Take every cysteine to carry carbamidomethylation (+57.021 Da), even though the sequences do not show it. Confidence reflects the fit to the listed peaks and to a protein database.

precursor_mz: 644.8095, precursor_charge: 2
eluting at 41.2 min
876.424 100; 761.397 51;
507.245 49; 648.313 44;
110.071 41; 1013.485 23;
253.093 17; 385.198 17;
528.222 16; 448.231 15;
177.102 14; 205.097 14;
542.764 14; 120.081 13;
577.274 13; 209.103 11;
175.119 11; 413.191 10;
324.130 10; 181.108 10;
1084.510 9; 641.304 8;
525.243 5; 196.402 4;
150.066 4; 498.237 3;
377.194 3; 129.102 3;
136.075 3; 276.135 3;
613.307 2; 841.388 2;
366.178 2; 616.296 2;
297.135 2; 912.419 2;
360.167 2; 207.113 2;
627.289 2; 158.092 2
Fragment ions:
110.071,immonium H
120.081,immonium F
158.092,y1-NH3
175.119,y1
177.102,a2
181.108,AH-CO internal
205.097,b2
209.103,AH internal
253.093,HD internal
276.135,b3
324.130,AHD internal
360.167,y3-NH3
366.178,HDI internal
377.194,y3
385.198,a4
413.191,b4
448.231,y4
498.237,y9-H2O^2
507.245,y9^2
528.222,b5
542.764,y10^2
577.274,y5
613.307,a6
616.296,y11^2
641.304,b6
648.313,y6
761.397,y7
841.388,b8
876.424,y8
912.419,b9
1013.485,y9
1084.510,y10
Call: GFAHDIAEAMAR
Probability correct: 99%
Chemical formula: C55H85N17O17S
Mass error: +1.1 ppm
Matched intensity: 96%
Protein: Uncharacterized protein (SMACR_01553, A0A8S9A366)
Protein positions: 412-423
Precursor neutral mass: 1287.604 Da
Residues the ladder does not order: M10-A11

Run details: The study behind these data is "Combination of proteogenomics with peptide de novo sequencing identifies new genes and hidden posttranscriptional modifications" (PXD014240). The material is from Sordaria macrospora. Experimental condition: strain: R19027 (wild type); genotype: wild type; genome: PRJNA391581; material: mycelium; time: 7 days; medium: BMM liquid medium; method: trypsin digestion, pH 8. Digestion of the proteins employed trypsin.